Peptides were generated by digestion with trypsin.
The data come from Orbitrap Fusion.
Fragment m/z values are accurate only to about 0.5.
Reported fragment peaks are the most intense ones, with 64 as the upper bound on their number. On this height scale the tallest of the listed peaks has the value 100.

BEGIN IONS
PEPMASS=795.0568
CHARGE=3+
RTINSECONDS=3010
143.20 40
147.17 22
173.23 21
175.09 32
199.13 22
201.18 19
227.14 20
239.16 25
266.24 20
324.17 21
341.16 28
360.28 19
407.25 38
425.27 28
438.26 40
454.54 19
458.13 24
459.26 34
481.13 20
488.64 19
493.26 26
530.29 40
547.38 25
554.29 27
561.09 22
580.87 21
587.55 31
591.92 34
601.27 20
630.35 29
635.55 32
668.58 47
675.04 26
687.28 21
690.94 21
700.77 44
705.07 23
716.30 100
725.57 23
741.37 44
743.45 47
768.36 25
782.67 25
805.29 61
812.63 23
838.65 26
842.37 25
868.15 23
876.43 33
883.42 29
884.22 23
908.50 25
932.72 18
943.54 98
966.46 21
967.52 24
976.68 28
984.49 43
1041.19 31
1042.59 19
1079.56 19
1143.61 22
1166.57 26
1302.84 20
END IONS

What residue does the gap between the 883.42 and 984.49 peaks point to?
That is a gap of 101.07, so it matches threonine (T) (residue mass 101.05).

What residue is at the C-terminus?
It is arginine (R).

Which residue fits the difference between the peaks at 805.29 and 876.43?
Measured gap 71.14 versus residue mass 71.04: a match to alanine (A).

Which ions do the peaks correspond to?
y1 (175.09), y3 (360.28), y4 (459.26), y5 (530.29), y6 (601.27), y8 (805.29), y9 (876.43), y14^2 (700.77), b2 (239.16), b5 (554.29), b7 (768.36), b8 (883.42), b9 (984.49), b13^2 (705.07), b21^2 (1041.19), b9-H2O (966.46), b11-H2O^2 (580.87)

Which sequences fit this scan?
THTVDLTDTPPETVAGM[Oxidation]AAVGQR [0.99]

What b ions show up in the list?
b2, b5, b7, b8, b9, b13 and b21.

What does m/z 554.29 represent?
The peak at m/z 554.29 is the ion b5, which here means the first 5 residues (THTVD), charge 1+.

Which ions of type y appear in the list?
y1, y3, y4, y5, y6, y8, y9 and y14.